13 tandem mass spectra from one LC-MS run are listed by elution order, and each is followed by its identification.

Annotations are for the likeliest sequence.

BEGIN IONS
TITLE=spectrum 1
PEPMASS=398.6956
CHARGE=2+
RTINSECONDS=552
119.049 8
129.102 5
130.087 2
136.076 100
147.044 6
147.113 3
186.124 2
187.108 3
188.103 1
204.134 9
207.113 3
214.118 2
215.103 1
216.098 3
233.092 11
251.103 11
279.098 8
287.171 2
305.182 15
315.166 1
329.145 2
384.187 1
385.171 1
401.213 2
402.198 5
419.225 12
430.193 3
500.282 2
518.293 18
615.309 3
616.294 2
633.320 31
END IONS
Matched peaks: {"y1 +K": 147.113, "y2 +G": 204.134, "y3 +T": 305.182, "y4 +N": 419.225, "y5 +V": 518.293, "y6 +D": 633.320, "b2 +YD": 279.098, "y1-H2O": 129.102, "y1-NH3": 130.087, "y2-H2O": 186.124, "y2-NH3": 187.108, "y3-H2O": 287.171, "y4-H2O": 401.213, "y4-NH3": 402.198, "y5-H2O": 500.282, "y6-H2O": 615.309, "y6-NH3": 616.294, "a2": 251.103, "int NT-CO": 188.103, "int VN": 214.118, "int DV": 215.103, "int NT": 216.098, "int VNT": 315.166, "int DVN": 329.145, "int DVNT": 430.193, "imm(Y)": 136.076}
Sequence: YDVNTGK
Chance of being right: 99%
PTMs: none | Bond coverage: 6 of 6 | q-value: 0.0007

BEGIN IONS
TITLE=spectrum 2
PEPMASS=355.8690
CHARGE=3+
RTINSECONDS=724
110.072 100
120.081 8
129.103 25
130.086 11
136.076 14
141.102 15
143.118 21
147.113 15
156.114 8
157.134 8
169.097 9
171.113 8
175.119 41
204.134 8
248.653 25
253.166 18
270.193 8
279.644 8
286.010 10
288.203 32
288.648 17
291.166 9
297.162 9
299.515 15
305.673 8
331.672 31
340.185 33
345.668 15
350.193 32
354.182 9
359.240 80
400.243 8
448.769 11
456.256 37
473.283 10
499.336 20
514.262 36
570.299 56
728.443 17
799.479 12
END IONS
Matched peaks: {"y1 +R": 175.119, "y2 +I": 288.203, "y3 +A": 359.240, "y4^2 +H": 248.653, "y5^2 +N": 305.673, "b2 +LR": 270.193, "b4 +AD": 456.256, "b5 +N": 570.299, "b6^2 +H": 354.182, "y5-NH3^2": 297.162, "b2-NH3": 253.166, "b6-NH3^2": 345.668, "p-NH3^3": 350.193, "imm(H)": 110.072}
Sequence: LRADNHAIR
Chance of being right: 99%
PTMs: none | Bond coverage: 6 of 8 | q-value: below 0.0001

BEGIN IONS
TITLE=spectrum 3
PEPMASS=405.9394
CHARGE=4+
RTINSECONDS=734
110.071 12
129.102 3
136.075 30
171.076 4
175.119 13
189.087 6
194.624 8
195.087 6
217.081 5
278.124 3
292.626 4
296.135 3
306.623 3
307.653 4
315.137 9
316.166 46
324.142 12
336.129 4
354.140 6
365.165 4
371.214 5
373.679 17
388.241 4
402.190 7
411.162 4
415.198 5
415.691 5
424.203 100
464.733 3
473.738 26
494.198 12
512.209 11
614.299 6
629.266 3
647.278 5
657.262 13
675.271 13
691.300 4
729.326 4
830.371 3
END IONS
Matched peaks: {"y1 +R": 175.119, "y3 +GR": 388.241, "y3^2": 194.624, "y5^2 +NE": 316.166, "y6^2 +D": 373.679, "y7^2 +T": 424.203, "y8^2 +V": 473.738, "b2 +SE": 217.081, "b3 +H": 354.140, "b4 +G": 411.162, "b5 +T": 512.209, "b6 +Y": 675.271, "y3-NH3": 371.214, "y5-NH3": 614.299, "y5-NH3^2": 307.653, "y6-NH3": 729.326, "y6-NH3^2": 365.165, "y7-NH3": 830.371, "y7-H2O^2": 415.198, "y7-NH3^2": 415.691, "y8-H2O^2": 464.733, "b3-H2O": 336.129, "b5-H2O": 494.198, "b6-H2O": 657.262, "a2": 189.087, "a6": 647.278, "int HG": 195.087, "int HGT-H2O": 278.124, "int HGT": 296.135, "imm(H)": 110.071, "imm(Y)": 136.075}
Sequence: SEHGTYVTDNEGRR
Chance of being right: 99%
PTMs: none | Bond coverage: 10 of 13 | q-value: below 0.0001

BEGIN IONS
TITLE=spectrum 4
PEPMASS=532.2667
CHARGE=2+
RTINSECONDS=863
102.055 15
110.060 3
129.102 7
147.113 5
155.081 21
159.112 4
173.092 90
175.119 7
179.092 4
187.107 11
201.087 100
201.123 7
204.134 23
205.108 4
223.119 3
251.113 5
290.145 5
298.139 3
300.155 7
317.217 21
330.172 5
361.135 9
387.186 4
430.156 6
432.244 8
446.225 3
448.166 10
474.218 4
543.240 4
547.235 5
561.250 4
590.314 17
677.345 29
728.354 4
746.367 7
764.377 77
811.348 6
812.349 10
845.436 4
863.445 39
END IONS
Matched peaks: {"y1 +K": 147.113, "y2 +G": 204.134, "y3 +I": 317.217, "y4 +D": 432.244, "y6 +GT": 590.314, "y7 +S": 677.345, "y8 +S": 764.377, "y9 +V": 863.445, "b2 +AE": 201.087, "b3 +V": 300.155, "b4 +S": 387.186, "b5 +S": 474.218, "y1-H2O": 129.102, "y2-NH3": 187.107, "y7-H2O^2": 330.172, "y8-H2O": 746.367, "y9-H2O": 845.436, "a2": 173.092, "a5": 446.225, "int SGTD": 361.135, "imm(E)": 102.055}
Sequence: AEVSSGTDIGK
Chance of being right: 99%
PTMs: none | Bond coverage: 8 of 10 | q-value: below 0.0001

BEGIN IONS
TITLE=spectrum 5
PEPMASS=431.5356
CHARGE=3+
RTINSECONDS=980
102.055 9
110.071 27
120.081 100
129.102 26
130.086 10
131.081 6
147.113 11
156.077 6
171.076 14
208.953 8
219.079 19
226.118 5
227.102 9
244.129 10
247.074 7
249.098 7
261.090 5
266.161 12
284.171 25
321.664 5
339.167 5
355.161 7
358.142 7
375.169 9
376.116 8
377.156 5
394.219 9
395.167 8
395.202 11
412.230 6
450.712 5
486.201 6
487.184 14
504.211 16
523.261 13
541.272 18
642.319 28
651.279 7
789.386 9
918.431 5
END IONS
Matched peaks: {"y1 +K": 147.113, "y2 +H": 284.171, "y3 +Q": 412.230, "y4 +E": 541.272, "y5 +T": 642.319, "y5^2": 321.664, "y6 +F": 789.386, "y7 +E": 918.431, "b2 +KD": 244.129, "b3 +M": 375.169, "b4 +E": 504.211, "b5 +F": 651.279, "y1-H2O": 129.102, "y1-NH3": 130.086, "y2-H2O": 266.161, "y3-H2O": 394.219, "y4-H2O": 523.261, "y7-H2O^2": 450.712, "b2-H2O": 226.118, "b2-NH3": 227.102, "b3-NH3": 358.142, "b4-H2O": 486.201, "b4-NH3": 487.184, "int DM-CO": 219.079, "int DM": 247.074, "int ME": 261.090, "int DME": 376.116, "int EQH-H2O": 377.156, "int EQH": 395.167, "imm(E)": 102.055, "imm(H)": 110.071, "imm(F)": 120.081}
Sequence: KDMEFTEQHK
Chance of being right: 99%
PTMs: none | Bond coverage: 8 of 9 | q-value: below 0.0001

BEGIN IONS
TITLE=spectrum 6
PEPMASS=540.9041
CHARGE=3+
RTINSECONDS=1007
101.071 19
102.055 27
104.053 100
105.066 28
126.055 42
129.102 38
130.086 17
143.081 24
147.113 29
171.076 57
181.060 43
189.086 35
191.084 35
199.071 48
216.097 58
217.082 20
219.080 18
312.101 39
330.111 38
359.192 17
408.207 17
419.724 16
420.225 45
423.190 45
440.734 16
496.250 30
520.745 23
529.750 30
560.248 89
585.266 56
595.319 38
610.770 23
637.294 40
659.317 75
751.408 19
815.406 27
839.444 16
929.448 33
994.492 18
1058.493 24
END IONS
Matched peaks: {"y1 +K": 147.113, "y3 +M[Oxidation]E": 423.190, "y4 +H": 560.248, "y5 +V": 659.317, "y7 +GV": 815.406, "y7^2": 408.207, "y8 +N": 929.448, "y9 +E": 1058.493, "y9^2": 529.750, "y11^2 +SQ": 637.294, "b2 +ES": 217.082, "y1-H2O": 129.102, "y1-NH3": 130.086, "y3-CH4SO": 359.192, "y4-CH4SO": 496.250, "y5-CH4SO": 595.319, "y7-CH4SO": 751.408, "y9-CH4SO": 994.492, "y9-H2O^2": 520.745, "y10-NH3^2": 585.266, "b2-H2O": 199.071, "b3-H2O": 330.111, "a1": 102.055, "a2": 189.086, "int SM-CO": 191.084, "int SQ": 216.097, "int SM": 219.080, "imm(Q)": 101.071, "imm(M)": 104.053}
Sequence: ESMSQENGVVHM[Oxidation]EK
Chance of being right: 99%
PTMs: oxidation on M12 | Bond coverage: 9 of 13 | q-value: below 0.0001

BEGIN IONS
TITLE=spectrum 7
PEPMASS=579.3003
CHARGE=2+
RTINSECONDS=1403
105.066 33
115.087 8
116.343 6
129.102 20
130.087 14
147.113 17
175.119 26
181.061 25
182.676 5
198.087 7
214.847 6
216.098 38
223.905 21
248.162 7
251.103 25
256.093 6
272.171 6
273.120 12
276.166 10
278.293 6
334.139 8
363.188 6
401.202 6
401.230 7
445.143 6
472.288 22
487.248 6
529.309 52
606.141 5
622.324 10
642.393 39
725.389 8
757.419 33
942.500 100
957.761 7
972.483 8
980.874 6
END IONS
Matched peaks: {"y1 +R": 175.119, "y2 +T": 276.166, "y4 +PV": 472.288, "y5 +G": 529.309, "y6 +L": 642.393, "y7 +D": 757.419, "y9 +GQ": 942.500, "b2 +SQ": 216.098, "b3 +G": 273.120, "b2-H2O": 198.087, "b3-NH3": 256.093}
Sequence: SQGQDLGPVTR
Chance of being right: 99%
PTMs: none | Bond coverage: 8 of 10 | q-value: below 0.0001

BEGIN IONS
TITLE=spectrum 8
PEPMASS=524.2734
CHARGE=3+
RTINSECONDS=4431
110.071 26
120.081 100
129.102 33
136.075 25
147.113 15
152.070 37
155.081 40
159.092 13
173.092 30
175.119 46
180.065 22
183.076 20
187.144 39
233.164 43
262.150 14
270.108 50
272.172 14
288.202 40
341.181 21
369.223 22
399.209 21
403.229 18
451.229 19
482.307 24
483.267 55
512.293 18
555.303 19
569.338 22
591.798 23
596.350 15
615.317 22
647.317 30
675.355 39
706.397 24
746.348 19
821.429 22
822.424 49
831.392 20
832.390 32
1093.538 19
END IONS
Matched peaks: {"y1 +R": 175.119, "y2 +P": 272.172, "y4 +PL": 482.307, "y5 +S": 569.338, "y6 +H": 706.397, "y7 +D": 821.429, "y10^2 +TM[Oxidation]I": 591.798, "y11-NH3^2": 647.317, "a2": 233.164, "imm(H)": 110.071, "imm(F)": 120.081}
Sequence: IFQTM[Oxidation]IDHSPLPR
Chance of being right: 99%
PTMs: oxidation on M5 | Bond coverage: 7 of 12 | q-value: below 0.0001

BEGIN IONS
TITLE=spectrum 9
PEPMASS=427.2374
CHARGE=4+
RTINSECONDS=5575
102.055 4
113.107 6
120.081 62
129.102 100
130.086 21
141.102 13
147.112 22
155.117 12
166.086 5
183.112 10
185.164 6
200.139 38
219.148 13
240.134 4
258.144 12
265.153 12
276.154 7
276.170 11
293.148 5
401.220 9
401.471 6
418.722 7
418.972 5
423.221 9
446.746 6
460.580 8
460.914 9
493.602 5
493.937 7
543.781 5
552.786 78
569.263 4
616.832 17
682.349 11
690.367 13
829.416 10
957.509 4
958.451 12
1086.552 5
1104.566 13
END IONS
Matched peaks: {"y1 +K": 147.112, "y2 +E": 276.154, "y3 +F": 423.221, "y7^2": 446.746, "y9 +PD": 1104.566, "y9^2": 552.786, "y10^2 +K": 616.832, "y11^2 +F": 690.367, "y11^3": 460.580, "y12^3 +V": 493.602, "y1-H2O": 129.102, "y1-NH3": 130.086, "y2-H2O": 258.144, "y9-H2O": 1086.552, "y9-H2O^2": 543.781, "a2": 200.139, "int FK": 276.170, "int PDREA": 569.263, "int PDREAL": 682.349, "imm(E)": 102.055, "imm(F)": 120.081, "y11^3 M+1": 460.914, "y12^3 M+1": 493.937}
Sequence: NLVFKPDREALFEK
Chance of being right: 99%
PTMs: none | Bond coverage: 8 of 13 | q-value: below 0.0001

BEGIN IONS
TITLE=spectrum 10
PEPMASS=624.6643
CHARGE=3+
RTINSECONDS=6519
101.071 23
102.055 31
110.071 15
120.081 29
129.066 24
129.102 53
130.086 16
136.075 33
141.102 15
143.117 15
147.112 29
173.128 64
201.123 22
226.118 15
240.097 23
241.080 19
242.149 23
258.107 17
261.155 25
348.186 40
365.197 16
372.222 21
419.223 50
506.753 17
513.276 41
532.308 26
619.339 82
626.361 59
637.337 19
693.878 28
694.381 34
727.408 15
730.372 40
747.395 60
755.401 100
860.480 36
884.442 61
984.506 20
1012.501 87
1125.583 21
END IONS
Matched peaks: {"y1 +K": 147.112, "y2 +N": 261.155, "y3 +S": 348.186, "y4 +A": 419.223, "y5 +L": 532.308, "y6 +S": 619.339, "y7 +Q": 747.395, "y8 +L": 860.480, "b4": 513.276, "b5 +L": 626.361, "b6 +E": 755.401, "b7 +E": 884.442, "b8 +Q": 1012.501, "b8^2": 506.753, "b9 +L": 1125.583, "y1-H2O": 129.102, "y1-NH3": 130.086, "y7-NH3": 730.372, "y7-H2O^2": 365.197, "a6": 727.408, "a8": 984.506, "int SL-CO": 173.128, "int SL": 201.123, "int EQ-H2O": 240.097, "int QL": 242.149, "int EQ": 258.107, "imm(Q)": 101.071, "imm(E)": 102.055}
Sequence: IRNELEEQLQSLASNK
Chance of being right: 99%
PTMs: none | Bond coverage: 12 of 15 | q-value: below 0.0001

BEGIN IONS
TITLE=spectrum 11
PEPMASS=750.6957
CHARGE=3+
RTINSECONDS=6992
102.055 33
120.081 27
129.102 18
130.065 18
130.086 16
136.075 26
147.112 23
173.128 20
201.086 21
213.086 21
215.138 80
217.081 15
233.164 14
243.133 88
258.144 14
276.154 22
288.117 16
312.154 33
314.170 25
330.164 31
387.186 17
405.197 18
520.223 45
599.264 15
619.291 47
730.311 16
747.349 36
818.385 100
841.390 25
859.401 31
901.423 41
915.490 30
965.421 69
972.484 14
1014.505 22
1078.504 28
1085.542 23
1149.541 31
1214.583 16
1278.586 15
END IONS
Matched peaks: {"y1 +K": 147.112, "y2 +E": 276.154, "y3 +E": 405.197, "y4 +D": 520.223, "y5 +V": 619.291, "y6 +Q": 747.349, "y7 +A": 818.385, "y8 +M[Oxidation]": 965.421, "y9 +L": 1078.504, "y10 +A": 1149.541, "y11 +E": 1278.586, "b2 +LE": 243.133, "b3 +S": 330.164, "b8": 859.401, "b9 +L": 972.484, "y1-H2O": 129.102, "y1-NH3": 130.086, "y2-H2O": 258.144, "y3-H2O": 387.186, "y8-CH4SO": 901.423, "y9-CH4SO": 1014.505, "y10-CH4SO": 1085.542, "y11-CH4SO": 1214.583, "b3-H2O": 312.154, "b8-H2O": 841.390, "a2": 215.138, "int EA": 201.086, "int ES": 217.081, "int SEA": 288.117, "int AEL": 314.170, "imm(E)": 102.055}
Sequence: LESLSEAELEALM[Oxidation]AQVDEEK
Chance of being right: 99%
PTMs: oxidation on M13 | Bond coverage: 14 of 19 | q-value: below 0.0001

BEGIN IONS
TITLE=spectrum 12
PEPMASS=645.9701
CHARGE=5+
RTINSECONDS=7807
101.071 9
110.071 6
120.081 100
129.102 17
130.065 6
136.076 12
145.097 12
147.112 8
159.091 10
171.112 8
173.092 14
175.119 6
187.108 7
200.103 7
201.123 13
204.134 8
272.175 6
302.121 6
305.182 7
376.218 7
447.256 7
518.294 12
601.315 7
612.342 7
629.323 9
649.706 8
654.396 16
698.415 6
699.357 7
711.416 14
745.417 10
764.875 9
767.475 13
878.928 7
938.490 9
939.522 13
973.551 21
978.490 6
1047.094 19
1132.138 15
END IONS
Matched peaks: {"y1 +K": 147.112, "y2 +G": 204.134, "y3 +T": 305.182, "y4 +A": 376.218, "y5 +A": 447.256, "y6 +A": 518.294, "y8 +VQ": 745.417, "b2 +TA": 173.092, "b18^2": 973.551, "b19^2 +F": 1047.094, "b21^2 +LG": 1132.138, "y1-H2O": 129.102, "y2-NH3": 187.108, "y7-NH3": 629.323, "a2": 145.097, "int VA": 171.112, "int AQ": 200.103, "imm(Q)": 101.071, "imm(H)": 110.071, "imm(F)": 120.081}
Sequence: TAQLQLAEIKHARLAMVAFLGFAVQAAATGK
Chance of being right: 90%
PTMs: none | Bond coverage: 11 of 30 | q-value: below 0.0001

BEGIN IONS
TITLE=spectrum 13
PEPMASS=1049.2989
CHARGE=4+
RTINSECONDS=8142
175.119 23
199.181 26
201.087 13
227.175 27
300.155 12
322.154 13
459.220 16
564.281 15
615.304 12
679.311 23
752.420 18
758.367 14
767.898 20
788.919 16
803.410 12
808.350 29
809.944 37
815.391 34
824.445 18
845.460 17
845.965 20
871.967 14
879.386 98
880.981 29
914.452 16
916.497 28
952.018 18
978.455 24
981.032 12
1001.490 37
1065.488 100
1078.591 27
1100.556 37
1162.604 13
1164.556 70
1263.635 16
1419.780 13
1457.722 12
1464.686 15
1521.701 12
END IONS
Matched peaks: {"y1 +R": 175.119, "y2 +M[Oxidation]": 322.154, "y4 +EL": 564.281, "y5 +D": 679.311, "y6 +E": 808.350, "y7 +A": 879.386, "y8 +V": 978.455, "y9 +S": 1065.488, "y10 +V": 1164.556, "y11 +V": 1263.635, "b2 +LL": 227.175, "b11": 1078.591, "b14 +IDL": 1419.780, "b16^2 +QA": 809.944, "b17^2 +A": 845.460, "b18^2 +A": 880.981, "b19^2 +A": 916.497, "b20^2 +A": 952.018, "y7-CH4SO": 815.391, "y8-CH4SO": 914.452, "y9-CH4SO": 1001.490, "y10-CH4SO": 1100.556, "y14-CH4SO": 1457.722, "b18-H2O^2": 871.967, "a2": 199.181, "int AE": 201.087, "int VAE": 300.155, "b17^2 M+1": 845.965}
Sequence: LLLTAGIGSDHIDLQAAAAAGLTVAEVTGSNVVSVAEDELM[Oxidation]R
Chance of being right: 90%
PTMs: oxidation on M41 | Bond coverage: 18 of 41

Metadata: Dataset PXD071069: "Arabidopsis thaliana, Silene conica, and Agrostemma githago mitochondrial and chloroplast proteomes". The study asks how loss of mitochondrial tRNA and ribosomal protein genes has reshaped the mitochondrial translation machinery, by comparing proteomes of purified mitochondria, purified chloroplasts and total leaf tissue across flowering plants with different mitochondrial gene content. Two biological replicates were taken per species and sample type. This subset holds the Arabidopsis thaliana purified chloroplast replicates. Experimental condition: organism: Arabidopsis thaliana; strain: Col-0; material: purified chloroplasts from rosette leaves; time: about 9 weeks after sowing; medium: potting mix, short day (10 h light); extract: PreOmics iST lysis, S-trap tryptic digest. Digest: trypsin. Instrument = Q Exactive HF; fragmentation = HCD.